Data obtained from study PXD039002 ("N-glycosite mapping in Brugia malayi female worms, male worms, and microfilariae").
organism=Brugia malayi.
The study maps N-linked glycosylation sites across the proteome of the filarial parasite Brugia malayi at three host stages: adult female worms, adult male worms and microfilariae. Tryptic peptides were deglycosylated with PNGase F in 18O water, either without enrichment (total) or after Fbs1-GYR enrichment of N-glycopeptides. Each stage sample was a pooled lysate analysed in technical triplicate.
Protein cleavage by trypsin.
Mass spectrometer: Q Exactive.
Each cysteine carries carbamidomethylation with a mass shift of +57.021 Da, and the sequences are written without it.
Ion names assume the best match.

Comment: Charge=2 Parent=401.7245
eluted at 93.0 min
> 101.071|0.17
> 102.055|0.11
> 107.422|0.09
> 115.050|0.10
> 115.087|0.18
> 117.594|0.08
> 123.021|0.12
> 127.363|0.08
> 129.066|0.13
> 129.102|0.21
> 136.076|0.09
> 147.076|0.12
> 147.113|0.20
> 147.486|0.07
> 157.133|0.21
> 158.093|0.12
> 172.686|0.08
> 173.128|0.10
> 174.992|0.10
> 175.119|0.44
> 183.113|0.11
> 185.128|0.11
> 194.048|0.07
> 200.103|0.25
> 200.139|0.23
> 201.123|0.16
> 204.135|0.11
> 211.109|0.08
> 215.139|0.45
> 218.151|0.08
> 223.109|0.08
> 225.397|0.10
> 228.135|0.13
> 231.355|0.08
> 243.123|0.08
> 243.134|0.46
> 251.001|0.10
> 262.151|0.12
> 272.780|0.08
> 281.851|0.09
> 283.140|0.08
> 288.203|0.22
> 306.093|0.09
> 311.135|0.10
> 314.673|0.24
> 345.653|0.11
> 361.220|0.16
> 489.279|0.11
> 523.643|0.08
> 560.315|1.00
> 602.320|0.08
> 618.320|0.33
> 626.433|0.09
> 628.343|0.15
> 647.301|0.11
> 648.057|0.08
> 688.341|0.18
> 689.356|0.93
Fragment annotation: {"101.071": "Q immonium", "102.055": "E immonium", "158.093": "y1-NH3", "175.119": "y1", "215.139": "a2", "243.134": "b2", "262.151": "y2", "361.220": "y3", "489.279": "y4", "560.315": "y5", "689.356": "y6"}
First choice: IEAQVSR (secure)
Mods: none | Elemental formula: C33H59N11O12 | Cleavages seen: 6 of 6 | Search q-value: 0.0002 | Source protein: Guanine nucleotide-binding protein subunit gamma (bma-gpc-1, A0A0J9XVA6) | Neutral mass: 801.434 Da | Order taken from the database: none